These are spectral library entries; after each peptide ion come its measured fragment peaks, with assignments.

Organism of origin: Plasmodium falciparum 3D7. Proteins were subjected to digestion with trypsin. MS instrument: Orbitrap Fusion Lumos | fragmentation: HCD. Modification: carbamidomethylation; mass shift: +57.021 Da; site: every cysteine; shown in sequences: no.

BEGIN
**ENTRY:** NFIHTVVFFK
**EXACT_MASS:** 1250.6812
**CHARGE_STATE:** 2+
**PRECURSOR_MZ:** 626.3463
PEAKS
120.081, int 1.00 (Imm-F)
234.124, int 0.92 (a2)
262.119, int 0.46 (b2)
147.113, int 0.45 (y1)
110.071, int 0.44 (Imm-H)
294.181, int 0.38 (y2)
877.495, int 0.33 (y7)
129.102, int 0.32 (y1-H2O)
130.086, int 0.23 (y1-NH3)
740.435, int 0.23 (y6)
811.445, int 0.19 (b7)
613.309, int 0.16 (b5)
437.249, int 0.16 (HTVV internal)
441.249, int 0.15 (y3)
439.249, int 0.14 (y7(2+))
712.381, int 0.12 (b6)
512.260, int 0.12 (b4)
239.112, int 0.12 (HT internal)
375.204, int 0.12 (b3)
639.385, int 0.10 (y5)
300.192, int 0.09 (TVV internal)
990.573, int 0.09 (y8)
540.318, int 0.09 (y4)
694.366, int 0.08 (b6-H2O)
233.166, int 0.08
130.065, int 0.08
584.323, int 0.07
251.151, int 0.07 (IH internal)
136.075, int 0.06
217.097, int 0.06
697.410, int 0.06
175.087, int 0.06
958.526, int 0.05
276.170, int 0.05 (y2-H2O)
201.124, int 0.05 (TV internal)
338.180, int 0.05 (HTV internal)
352.198, int 0.05 (IHT internal)
500.786, int 0.05
225.043, int 0.04
595.293, int 0.04 (b5-H2O)
585.310, int 0.04 (a5)
167.057, int 0.04
574.822, int 0.04
992.549, int 0.04
295.103, int 0.04
484.269, int 0.04 (a4)
173.128, int 0.04 (TV-CO internal)
320.170, int 0.04 (HTV-H2O internal)
END
P(correct): 0.99

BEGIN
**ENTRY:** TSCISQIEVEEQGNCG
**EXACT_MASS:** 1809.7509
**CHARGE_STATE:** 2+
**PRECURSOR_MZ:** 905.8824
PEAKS
236.070, int 1.00 (y2)
133.043, int 0.93 (Imm-C(cam))
349.118, int 0.54 (b3)
371.193, int 0.41 (QIE internal)
258.108, int 0.40 (EQ internal)
677.290, int 0.30 (b6)
331.107, int 0.27 (b3-H2O)
790.372, int 0.25 (b7)
535.195, int 0.24 (y5)
350.113, int 0.22 (y3)
462.201, int 0.21 (b4)
332.103, int 0.21 (y3-H2O)
300.130, int 0.19 (QGN internal)
407.133, int 0.18 (y4)
659.283, int 0.18 (b6-H2O)
240.096, int 0.18 (EQ-H2O internal)
219.043, int 0.18
458.227, int 0.16 (SQIE internal)
274.123, int 0.16 (CI internal)
369.143, int 0.16
259.092, int 0.16 (EE internal)
390.108, int 0.15 (y4-NH3)
919.423, int 0.14 (b8)
216.097, int 0.14 (SQ internal)
549.233, int 0.13 (b5)
246.127, int 0.13 (CI-CO internal)
229.120, int 0.12 (EV internal)
275.081, int 0.12 (NC internal)
518.161, int 0.12 (y5-NH3)
531.221, int 0.12 (b5-H2O)
772.371, int 0.11 (b7-H2O)
664.238, int 0.10 (y6)
333.087, int 0.10 (y3-NH3)
361.156, int 0.10 (SCI internal)
1147.513, int 0.10 (b10)
517.185, int 0.10
793.275, int 0.09 (y7)
241.082, int 0.09 (EE-H2O internal)
487.196, int 0.09
541.196, int 0.09
728.337, int 0.09
489.208, int 0.09 (CISQ internal)
248.068, int 0.09 (SC internal)
101.071, int 0.08 (Imm-Q)
901.411, int 0.08 (b8-H2O)
718.246, int 0.08
460.159, int 0.08 (QGNC internal)
373.090, int 0.08
315.080, int 0.08
571.190, int 0.08
429.169, int 0.08 (EQGN internal)
443.135, int 0.08
762.364, int 0.08
147.645, int 0.08
329.179, int 0.08 (ISQ internal)
131.358, int 0.07
END
P(correct): 0.99

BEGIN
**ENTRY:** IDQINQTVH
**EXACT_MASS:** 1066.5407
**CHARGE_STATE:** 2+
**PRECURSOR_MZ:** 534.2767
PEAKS
156.077, int 1.00 (y1)
101.071, int 0.64 (Imm-Q)
621.320, int 0.61
598.295, int 0.59 (y5)
201.123, int 0.54 (a2)
357.176, int 0.44 (b3)
951.453, int 0.42
244.093, int 0.39 (DQ internal)
954.463, int 0.39 (y8)
864.419, int 0.34
356.193, int 0.34 (y3)
255.145, int 0.33 (y2)
229.118, int 0.33 (b2)
173.128, int 0.31
159.092, int 0.31
711.379, int 0.29 (y6)
110.071, int 0.27 (Imm-H)
243.109, int 0.22 (NQ internal)
822.410, int 0.20 (y7-NH3)
411.216, int 0.19 (y7-H2O(2+))
326.147, int 0.19 (NQT-H2O internal)
197.129, int 0.17
484.252, int 0.16 (y4)
467.224, int 0.16 (y4-NH3)
133.061, int 0.14
807.405, int 0.13
425.214, int 0.13
216.112, int 0.12
183.113, int 0.12
839.437, int 0.12 (y7)
214.155, int 0.11 (QI-CO internal)
344.156, int 0.11 (NQT internal)
599.291, int 0.11
937.439, int 0.10 (y8-NH3)
581.268, int 0.10 (y5-NH3)
439.228, int 0.09
339.165, int 0.09 (b3-H2O)
246.145, int 0.09
466.241, int 0.09 (y4-H2O)
564.302, int 0.08
550.264, int 0.08
240.134, int 0.08
329.182, int 0.07 (a3)
609.260, int 0.07
311.172, int 0.06
450.256, int 0.06
666.348, int 0.06
309.120, int 0.06
226.083, int 0.06
759.376, int 0.06
129.103, int 0.05
933.443, int 0.05
395.691, int 0.05
227.067, int 0.05
272.174, int 0.05
556.314, int 0.05
294.145, int 0.05
404.203, int 0.05
700.322, int 0.05
242.152, int 0.05 (QI internal)
416.226, int 0.04
563.260, int 0.04
129.066, int 0.04
196.144, int 0.04
312.155, int 0.04
567.282, int 0.04 (b5-NH3)
565.285, int 0.04
694.348, int 0.04 (b6-H2O)
407.234, int 0.04
187.087, int 0.04
157.133, int 0.04
722.346, int 0.04
228.134, int 0.04 (IN internal)
454.183, int 0.04
821.441, int 0.04
338.182, int 0.04 (y3-H2O)
781.391, int 0.04
934.434, int 0.04
782.370, int 0.04
212.104, int 0.04
919.420, int 0.04
349.212, int 0.03
665.283, int 0.03
443.230, int 0.03
457.237, int 0.03 (INQT internal)
603.306, int 0.03
764.352, int 0.03
303.143, int 0.03
847.426, int 0.03
682.303, int 0.03
102.055, int 0.03
564.242, int 0.03
120.081, int 0.03
429.244, int 0.03
211.111, int 0.03 (b2-H2O)
672.336, int 0.03
225.125, int 0.03
END
P(correct): 0.99

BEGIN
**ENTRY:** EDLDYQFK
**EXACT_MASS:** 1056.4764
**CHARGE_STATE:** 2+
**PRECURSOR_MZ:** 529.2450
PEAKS
700.331, int 1.00 (y5)
294.181, int 0.86 (y2)
136.076, int 0.63 (Imm-Y)
585.304, int 0.54 (y4)
199.071, int 0.45
227.066, int 0.43 (b2-H2O)
147.113, int 0.41 (y1)
405.213, int 0.39 (y3-NH3)
102.055, int 0.38 (a1)
245.077, int 0.37 (b2)
217.082, int 0.34 (a2)
407.156, int 0.32 (DYQ internal)
129.102, int 0.31 (y1-H2O)
813.417, int 0.30 (y6)
181.061, int 0.30
201.123, int 0.30 (DL-CO internal)
422.238, int 0.27 (y3)
101.071, int 0.26 (Imm-Q)
292.129, int 0.25 (YQ internal)
120.081, int 0.24 (Imm-F)
130.086, int 0.22 (y1-NH3)
251.102, int 0.21 (DY-CO internal)
404.228, int 0.21 (y3-H2O)
229.118, int 0.18 (DL internal)
455.177, int 0.18 (b4-H2O)
928.444, int 0.17 (y7)
391.165, int 0.15
340.149, int 0.14 (b3-H2O)
279.098, int 0.14 (DY internal)
409.169, int 0.14
294.144, int 0.13
181.098, int 0.12
296.123, int 0.11
344.142, int 0.10
312.158, int 0.10
683.295, int 0.09
276.171, int 0.09 (y2-H2O)
242.151, int 0.09
155.081, int 0.07
520.245, int 0.07 (precursor-H2O(2+))
183.112, int 0.07
392.179, int 0.07 (LDY internal)
276.134, int 0.07 (QF internal)
682.321, int 0.07 (y5-H2O)
145.887, int 0.06
199.181, int 0.06
689.216, int 0.06
110.072, int 0.06
209.983, int 0.05
437.340, int 0.05
332.417, int 0.05
END
P(correct): 0.99